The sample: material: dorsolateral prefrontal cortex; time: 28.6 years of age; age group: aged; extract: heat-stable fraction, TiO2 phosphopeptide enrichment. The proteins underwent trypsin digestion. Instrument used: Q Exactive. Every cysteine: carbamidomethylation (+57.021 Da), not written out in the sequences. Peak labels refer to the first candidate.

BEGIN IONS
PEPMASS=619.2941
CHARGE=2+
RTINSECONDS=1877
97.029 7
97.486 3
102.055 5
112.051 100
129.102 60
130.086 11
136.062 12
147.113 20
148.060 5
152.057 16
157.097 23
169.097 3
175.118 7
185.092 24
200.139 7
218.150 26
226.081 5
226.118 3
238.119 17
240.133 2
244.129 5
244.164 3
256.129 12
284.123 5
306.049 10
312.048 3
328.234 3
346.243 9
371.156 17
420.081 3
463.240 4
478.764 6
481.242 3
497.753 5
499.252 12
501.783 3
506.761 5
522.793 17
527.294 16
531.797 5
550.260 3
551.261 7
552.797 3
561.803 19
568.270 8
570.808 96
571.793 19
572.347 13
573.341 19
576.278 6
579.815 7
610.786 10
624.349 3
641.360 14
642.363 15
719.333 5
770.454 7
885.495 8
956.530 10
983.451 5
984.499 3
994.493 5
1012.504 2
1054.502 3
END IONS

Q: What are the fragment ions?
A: {"y_1": 147.11, "y_2": 218.15, "y_3": 346.24, "b_2": 185.09, "b_3": 256.13, "b_4": 371.16, "b_5": 499.25, "y_1-H2O": 129.10, "y_1-NH3": 130.09, "y_2-H2O": 200.14, "y_3-H2O": 328.23, "y_6-H3PO4": 641.36, "b_3-H2O": 238.12, "b_5-H2O": 481.24, "b_6-H3PO4": 568.27, "a_2": 157.10, "parent-NH3^2+": 610.79, "int. PAD": 284.12, "imm(E)": 102.06}

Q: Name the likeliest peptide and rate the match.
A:
- SPADKS[Phospho]PEKAK, probability 98%

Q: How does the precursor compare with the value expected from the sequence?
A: Taking 619.2948 as the calculated m/z, the error equals -1.2 ppm.

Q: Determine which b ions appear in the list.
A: b2, b3, b4 and b5.

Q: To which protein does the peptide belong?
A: Neurofilament heavy polypeptide (NEFH, A0A5F7ZGF5, Macaca mulatta), residues 773 to 783; number of other genes with the same peptide: 1.